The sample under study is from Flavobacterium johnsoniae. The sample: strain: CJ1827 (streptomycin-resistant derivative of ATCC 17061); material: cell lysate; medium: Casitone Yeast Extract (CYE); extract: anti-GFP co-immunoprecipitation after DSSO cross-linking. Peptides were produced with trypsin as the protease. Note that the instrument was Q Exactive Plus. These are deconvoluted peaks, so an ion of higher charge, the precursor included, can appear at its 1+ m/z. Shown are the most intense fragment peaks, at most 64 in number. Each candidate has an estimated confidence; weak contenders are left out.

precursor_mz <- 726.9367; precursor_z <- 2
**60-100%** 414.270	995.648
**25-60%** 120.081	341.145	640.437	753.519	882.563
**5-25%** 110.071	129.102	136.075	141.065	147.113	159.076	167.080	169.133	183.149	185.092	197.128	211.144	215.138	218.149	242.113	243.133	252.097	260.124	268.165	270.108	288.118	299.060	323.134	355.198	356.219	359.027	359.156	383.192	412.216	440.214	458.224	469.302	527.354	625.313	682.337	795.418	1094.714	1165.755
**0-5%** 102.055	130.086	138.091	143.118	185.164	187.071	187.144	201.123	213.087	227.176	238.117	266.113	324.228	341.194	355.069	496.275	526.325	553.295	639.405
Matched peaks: 147.113 (y1); 218.149 (y2); 414.270 (y4); 527.354 (y5); 640.437 (y6); 753.519 (y7); 882.563 (y8); 995.648 (y9); 1094.714 (y10); 1165.755 (y11); 288.118 (b2); 359.156 (b3); 458.224 (b4); 129.102 (y1-H2O); 130.086 (y1-NH3); 201.123 (y2-NH3); 270.108 (b2-H2O); 341.145 (b3-H2O); 440.214 (b4-H2O); 553.295 (b5-H2O); 682.337 (b6-H2O); 795.418 (b7-H2O); 159.076 (a1); 260.124 (a2); 169.133 (internal PV-CO); 183.149 (internal LP-CO); 197.128 (internal PV); 211.144 (internal LP); 215.138 (internal LE-CO); 227.176 (internal IL); 243.133 (internal LE); 268.165 (internal PVA); 324.228 (internal LLP); 356.219 (internal LEI); 469.302 (internal LEIL); 102.055 (imm E)
Match: E[Carbamidomethyl]TAVLEILLPVAK
Confidence: 0.80
Next best: [Carbamidomethyl]-ETAVLEILLPVAK (0.10)
The site of the modification is ambiguous.
Protein: Ankyrin (Fjoh_4067, A5FCJ6); Position in protein: 306-318